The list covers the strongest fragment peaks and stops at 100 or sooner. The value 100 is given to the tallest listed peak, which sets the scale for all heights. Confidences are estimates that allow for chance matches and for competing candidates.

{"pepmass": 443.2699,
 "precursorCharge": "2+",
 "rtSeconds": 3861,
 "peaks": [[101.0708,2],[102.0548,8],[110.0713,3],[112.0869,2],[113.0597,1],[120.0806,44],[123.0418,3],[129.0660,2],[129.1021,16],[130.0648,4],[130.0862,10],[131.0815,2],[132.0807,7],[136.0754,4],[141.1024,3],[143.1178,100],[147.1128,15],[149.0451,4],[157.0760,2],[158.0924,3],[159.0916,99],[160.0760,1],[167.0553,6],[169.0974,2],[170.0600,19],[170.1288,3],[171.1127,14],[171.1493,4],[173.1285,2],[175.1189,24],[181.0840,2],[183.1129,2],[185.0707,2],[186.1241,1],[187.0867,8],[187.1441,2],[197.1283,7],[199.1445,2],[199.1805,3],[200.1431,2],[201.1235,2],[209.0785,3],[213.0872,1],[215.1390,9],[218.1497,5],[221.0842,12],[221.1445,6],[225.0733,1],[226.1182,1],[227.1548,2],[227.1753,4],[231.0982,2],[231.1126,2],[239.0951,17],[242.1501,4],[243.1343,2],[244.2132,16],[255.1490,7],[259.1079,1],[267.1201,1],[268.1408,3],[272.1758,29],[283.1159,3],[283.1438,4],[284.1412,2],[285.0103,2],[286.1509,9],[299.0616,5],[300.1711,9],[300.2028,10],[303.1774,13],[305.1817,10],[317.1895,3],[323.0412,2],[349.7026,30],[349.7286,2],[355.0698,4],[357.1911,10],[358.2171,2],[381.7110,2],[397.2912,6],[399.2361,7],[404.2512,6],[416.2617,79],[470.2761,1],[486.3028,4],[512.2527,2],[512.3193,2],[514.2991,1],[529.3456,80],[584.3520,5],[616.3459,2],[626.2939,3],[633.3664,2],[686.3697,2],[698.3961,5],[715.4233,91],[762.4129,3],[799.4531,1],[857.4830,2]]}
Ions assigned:
175.1189,y1 +R
303.1774,y2 +Q
416.2617,y3 +I
529.3456,y4 +I
715.4233,y5 +W
358.2171,y5^2
171.1127,b2 +GI
357.1911,b3 +W
470.2761,b4 +I
158.0924,y1-17
286.1509,y2-17
399.2361,y3-17
512.3193,y4-17
698.3961,y5-17
349.7026,y5-17^2
143.1178,a2
199.1805,internal II-28
227.1753,internal II
242.1501,internal IQ
272.1758,internal IW-28
300.1711,internal IW
101.0708,Q immonium
112.0869,R-17 immonium
159.0916,W immonium
Candidate sequences: {"GIWIIQR": "99%"}
Mods: none; Error: +2.3 ppm; Explained intensity: 62%; Bond coverage: 5 of 6; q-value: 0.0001; Organism: Entamoeba histolytica; Precursor neutral mass: 884.525 Da; Residues the ladder does not order: G1-I2

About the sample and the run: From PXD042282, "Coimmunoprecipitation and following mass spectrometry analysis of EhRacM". The biological material was derived from Entamoeba histolytica HM-1:IMSS. Experimental condition: strain: HM-1:IMSS; material: trophozoites; genotype: HA-EhRacM overexpression; treatment: DSP crosslinking; medium: BIS medium; extract: anti-HA co-immunoprecipitation eluate. Enzyme: trypsin. The mass spectrometer was Orbitrap Fusion Lumos.